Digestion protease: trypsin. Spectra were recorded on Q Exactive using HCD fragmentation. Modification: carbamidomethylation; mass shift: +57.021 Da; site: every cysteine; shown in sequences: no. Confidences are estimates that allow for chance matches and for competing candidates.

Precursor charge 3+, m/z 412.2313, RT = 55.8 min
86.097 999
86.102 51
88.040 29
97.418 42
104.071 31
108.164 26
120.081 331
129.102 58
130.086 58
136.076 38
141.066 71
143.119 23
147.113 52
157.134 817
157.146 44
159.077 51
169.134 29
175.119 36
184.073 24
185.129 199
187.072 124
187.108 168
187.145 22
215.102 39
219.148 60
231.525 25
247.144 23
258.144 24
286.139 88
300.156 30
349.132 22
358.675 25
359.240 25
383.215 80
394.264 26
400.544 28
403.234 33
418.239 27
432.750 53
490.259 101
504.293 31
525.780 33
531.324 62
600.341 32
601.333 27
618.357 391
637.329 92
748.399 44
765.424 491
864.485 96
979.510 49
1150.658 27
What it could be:
* ALADVFSLRDK [99%]
Modifications: none
Bonds covered: 8 of 10
Precursor neutral mass: 1233.672 Da
Fragment annotation: 86.097 (imm(L/I)) | 157.134 (a2) | 765.424 (y6) | 618.357 (y5) | 120.081 (imm(F)) | 185.129 (b2) | 187.108 (internal-DV-CO) | 187.072 (internal-AD) | 490.259 (y8++) | 864.485 (y7) | 286.139 (internal-ADV) | 383.215 (y6++) | 531.324 (y4) | 219.148 (internal-VF-CO) | 130.086 (y1-NH3) | 129.102 (y1-H2O) | 432.750 (y7++) | 147.113 (y1) | 159.077 (internal-AD-CO) | 979.510 (y8) | 748.399 (y6-NH3) | 215.102 (internal-DV) | 525.780 (y9++) | 600.341 (y5-H2O) | 504.293 (internal-FSLR) | 300.156 (internal-LAD) | 88.040 (imm(D)) | 601.333 (y5-NH3) | 418.239 (y3) | 247.144 (internal-VF)